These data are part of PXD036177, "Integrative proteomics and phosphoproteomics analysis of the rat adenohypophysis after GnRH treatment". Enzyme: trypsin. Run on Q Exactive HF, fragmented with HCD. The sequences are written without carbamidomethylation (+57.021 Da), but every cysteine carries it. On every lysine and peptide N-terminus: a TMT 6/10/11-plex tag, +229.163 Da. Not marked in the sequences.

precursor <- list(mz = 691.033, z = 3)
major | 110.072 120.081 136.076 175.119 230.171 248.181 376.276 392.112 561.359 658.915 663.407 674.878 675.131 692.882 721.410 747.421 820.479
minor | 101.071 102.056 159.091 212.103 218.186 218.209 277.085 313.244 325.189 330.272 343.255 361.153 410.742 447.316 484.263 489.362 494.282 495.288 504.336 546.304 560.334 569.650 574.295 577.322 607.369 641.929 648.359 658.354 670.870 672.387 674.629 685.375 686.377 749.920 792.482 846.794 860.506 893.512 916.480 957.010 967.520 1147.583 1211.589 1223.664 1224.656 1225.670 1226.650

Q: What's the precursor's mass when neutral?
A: 2070.077 Da, found by subtracting 1.00728 from the m/z and multiplying the difference by 3.

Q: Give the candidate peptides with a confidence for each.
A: YTLNVM(+15.99)EDLGEGQK (prob. 99%)

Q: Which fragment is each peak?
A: Imm-Q (101.071) | Imm-E (102.056) | Imm-Y (136.076) | tag ion (230.171) | internal-NVM(+15.99) (361.153) | y1 (376.276) | internal-M(+15.99)ED (392.112) | b2 (494.282) | y2 (504.336) | y3 (561.359) | b3 (607.369) | y4-H2O (672.387) | b4 (721.410) | y5 (747.421) | a5 (792.482) | b5 (820.479) | y6 (860.506) | b6 (967.520) | b8-CH4SO (1147.583) | b8 (1211.589)